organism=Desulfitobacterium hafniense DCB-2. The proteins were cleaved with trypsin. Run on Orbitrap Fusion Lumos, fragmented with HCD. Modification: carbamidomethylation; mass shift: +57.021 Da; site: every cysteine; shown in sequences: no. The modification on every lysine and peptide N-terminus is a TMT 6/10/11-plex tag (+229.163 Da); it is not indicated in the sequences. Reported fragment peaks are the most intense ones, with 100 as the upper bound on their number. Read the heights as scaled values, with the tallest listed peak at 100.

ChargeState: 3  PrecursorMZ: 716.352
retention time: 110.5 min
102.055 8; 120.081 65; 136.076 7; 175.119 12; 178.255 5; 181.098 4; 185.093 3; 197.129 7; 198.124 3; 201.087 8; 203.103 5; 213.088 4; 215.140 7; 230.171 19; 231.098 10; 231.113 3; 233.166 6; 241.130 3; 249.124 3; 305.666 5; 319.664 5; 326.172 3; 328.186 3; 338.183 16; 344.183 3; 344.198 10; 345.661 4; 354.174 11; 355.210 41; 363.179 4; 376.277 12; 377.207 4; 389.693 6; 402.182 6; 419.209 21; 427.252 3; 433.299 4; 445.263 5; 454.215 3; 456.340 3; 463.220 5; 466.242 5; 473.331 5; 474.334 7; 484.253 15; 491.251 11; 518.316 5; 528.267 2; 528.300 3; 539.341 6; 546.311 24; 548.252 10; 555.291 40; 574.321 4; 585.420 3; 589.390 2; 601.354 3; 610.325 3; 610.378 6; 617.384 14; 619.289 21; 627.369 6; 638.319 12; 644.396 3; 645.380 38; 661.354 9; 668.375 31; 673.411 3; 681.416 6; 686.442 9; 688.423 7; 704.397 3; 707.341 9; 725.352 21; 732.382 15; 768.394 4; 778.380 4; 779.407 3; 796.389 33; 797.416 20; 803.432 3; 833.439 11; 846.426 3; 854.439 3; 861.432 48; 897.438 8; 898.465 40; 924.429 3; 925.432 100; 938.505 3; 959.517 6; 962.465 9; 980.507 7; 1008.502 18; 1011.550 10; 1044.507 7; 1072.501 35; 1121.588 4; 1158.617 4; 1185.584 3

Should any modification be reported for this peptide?
Yes, specifically oxidation on M1 and oxidation on M15.

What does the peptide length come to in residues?
16 residues long.

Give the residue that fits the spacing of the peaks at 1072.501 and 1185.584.
The difference is 113.083, which corresponds to leucine or isoleucine (L/I), residue mass 113.084.

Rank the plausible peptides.
M(ox)NFSAEFLTELAEPM(ox)R [99%]

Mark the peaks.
[(175.12, "y1"), (419.21, "y3"), (548.25, "y4"), (619.29, "y5"), (962.47, "y8"), (377.21, "b1"), (491.25, "b2"), (638.32, "b3"), (725.35, "b4"), (796.39, "b5"), (925.43, "b6"), (1072.50, "b7"), (1185.58, "b8"), (355.21, "y3-CH4SO"), (402.18, "y3-NH3"), (484.25, "y4-CH4SO"), (555.29, "y5-CH4SO"), (668.38, "y6-CH4SO"), (797.42, "y7-CH4SO"), (898.47, "y8-CH4SO"), (1011.55, "y9-CH4SO"), (1158.62, "y10-CH4SO"), (427.25, "b2-CH4SO"), (574.32, "b3-CH4SO"), (661.35, "b4-CH4SO"), (707.34, "b4-H2O"), (778.38, "b5-H2O"), (861.43, "b6-CH4SO"), (1008.50, "b7-CH4SO"), (1121.59, "b8-CH4SO"), (610.33, "a3"), (768.39, "a5"), (897.44, "a6"), (1044.51, "a7"), (326.17, "int. LTE-H2O"), (344.18, "int. LTE"), (102.06, "Imm-E"), (120.08, "Imm-F"), (230.17, "intact tag")]

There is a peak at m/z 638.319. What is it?
Peak m/z 638.319 -> b3: the first 3 residues (MNF), charge 1+.